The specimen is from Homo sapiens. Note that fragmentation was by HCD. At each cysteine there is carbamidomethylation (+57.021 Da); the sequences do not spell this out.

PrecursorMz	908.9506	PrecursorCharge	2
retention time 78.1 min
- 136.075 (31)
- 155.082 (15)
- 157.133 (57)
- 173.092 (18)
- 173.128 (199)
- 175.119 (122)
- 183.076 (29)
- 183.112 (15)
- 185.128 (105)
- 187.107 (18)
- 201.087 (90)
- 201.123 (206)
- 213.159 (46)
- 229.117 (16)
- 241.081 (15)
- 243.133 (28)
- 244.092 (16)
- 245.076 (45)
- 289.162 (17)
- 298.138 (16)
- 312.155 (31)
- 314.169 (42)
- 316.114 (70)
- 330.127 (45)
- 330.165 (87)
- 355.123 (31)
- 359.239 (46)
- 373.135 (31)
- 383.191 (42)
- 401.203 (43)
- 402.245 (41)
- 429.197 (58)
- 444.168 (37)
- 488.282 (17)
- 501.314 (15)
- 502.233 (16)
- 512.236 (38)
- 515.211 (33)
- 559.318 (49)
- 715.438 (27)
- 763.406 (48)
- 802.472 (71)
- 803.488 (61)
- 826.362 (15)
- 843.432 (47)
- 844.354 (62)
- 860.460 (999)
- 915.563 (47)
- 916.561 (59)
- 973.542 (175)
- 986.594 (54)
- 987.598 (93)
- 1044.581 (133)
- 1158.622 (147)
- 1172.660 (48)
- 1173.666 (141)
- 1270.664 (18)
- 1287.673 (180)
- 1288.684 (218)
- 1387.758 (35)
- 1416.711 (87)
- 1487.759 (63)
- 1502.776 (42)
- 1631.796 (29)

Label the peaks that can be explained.
y_1	175.119
y_3	359.239
y_4	488.282
y_5	559.318
y_7	763.406
y_8	860.460
y_9	973.542
y_10	1044.581
y_11	1158.622
y_12	1287.673
y_13	1416.711
b_2	201.123
b_3	330.165
b_4	401.203
y_8-NH3	843.432
b_2-H2O	183.112
b_3-H2O	312.155
b_4-H2O	383.191
b_5-H2O	512.236
b_8-H2O	826.362
a_2	173.128
int PG	155.082
int AL-CO	157.133
int EA-CO	173.092
int EA-H2O	183.076
int AL	185.128
int EA	201.087
int LE	243.133
int EN	244.092
int LEA	314.169
int EAE	330.127
int EEN-H2O	355.123
int EEN	373.135
int AEEN	444.168
y_12 13C	1288.684

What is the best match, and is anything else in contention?
SLEAEENALPGFAEALR
Estimated confidence: highly likely

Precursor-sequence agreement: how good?
Calculation gives m/z 908.9574, hence an error of -7.5 ppm.

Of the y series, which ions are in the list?
y1, y3, y4, y5, y7, y8, y9, y10, y11, y12 and y13.

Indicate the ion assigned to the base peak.
The identity of the m/z 860.460 peak is y_8: the last 8 residues (PGFAEALR), charge 1+.

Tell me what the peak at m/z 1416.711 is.
The ion at m/z 1416.711 is y_13, corresponding to the last 13 residues (EENALPGFAEALR), charge 1+.